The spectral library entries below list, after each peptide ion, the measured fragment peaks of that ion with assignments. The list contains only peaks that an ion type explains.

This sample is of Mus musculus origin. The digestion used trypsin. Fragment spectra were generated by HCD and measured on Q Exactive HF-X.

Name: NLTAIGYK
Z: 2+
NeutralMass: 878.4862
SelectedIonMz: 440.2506
MZ: [74.061, 84.081, 86.097, 129.102, 130.086, 147.113, 200.139, 228.134, 310.177, 343.200, 367.198, 480.281, 551.318, 652.372]
int: [8, 22, 100, 32, 13, 26, 37, 6, 4, 2, 11, 5, 5, 12]
label: ["immonium T", "immonium K-NH3", "immonium L/I", "y1-H2O", "y1-NH3", "y1", "a2", "b2", "y2", "int(TAIG)", "y3", "y4", "y5", "y6"]
Estimated probability: 95%